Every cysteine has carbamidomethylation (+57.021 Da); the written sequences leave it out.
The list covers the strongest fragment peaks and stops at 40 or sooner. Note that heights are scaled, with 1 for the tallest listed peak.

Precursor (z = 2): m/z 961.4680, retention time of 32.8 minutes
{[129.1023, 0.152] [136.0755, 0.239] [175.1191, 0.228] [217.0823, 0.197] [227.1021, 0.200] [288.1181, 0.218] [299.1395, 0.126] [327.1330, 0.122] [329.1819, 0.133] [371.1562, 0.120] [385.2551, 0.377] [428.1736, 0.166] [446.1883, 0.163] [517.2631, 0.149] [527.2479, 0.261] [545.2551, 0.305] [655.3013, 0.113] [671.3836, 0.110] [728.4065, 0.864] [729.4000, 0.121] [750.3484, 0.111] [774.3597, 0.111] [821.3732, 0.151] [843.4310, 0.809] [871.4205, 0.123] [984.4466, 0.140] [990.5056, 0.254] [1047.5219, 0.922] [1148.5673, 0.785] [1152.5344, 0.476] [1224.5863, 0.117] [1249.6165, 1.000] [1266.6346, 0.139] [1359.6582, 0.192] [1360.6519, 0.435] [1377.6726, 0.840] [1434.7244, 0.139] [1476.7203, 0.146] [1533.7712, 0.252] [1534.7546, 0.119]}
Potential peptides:
  TDATGVQTTGFN[+0.9840]GGTQPIR	99%
Calculated mass: 1920.9177 Da; Intensity explained: 77%; Precursor neutral mass: 1920.921 Da; Residues whose order the peaks leave open: T1-D2, G14-Q16, P17-I18
Interpreted peaks: 175.1191 (y1); 217.0823 (b2); 288.1181 (b3); 329.1819 (int VQT); 371.1562 (b4-H2O); 385.2551 (y3); 428.1736 (b5-H2O); 446.1883 (b5); 517.2631 (a6); 527.2479 (b6-H2O); 545.2551 (b6); 655.3013 (b7-H2O); 671.3836 (y6); 728.4065 (y7); 774.3597 (b8); 843.4310 (y8); 990.5056 (y9); 1047.5219 (y10); 1148.5673 (y11); 1249.6165 (y12); 1359.6582 (y13-H2O); 1360.6519 (y13-NH3); 1377.6726 (y13); 1533.7712 (y15)

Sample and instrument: Protease for the digest: trypsin. The experiment used HCD for fragmentation.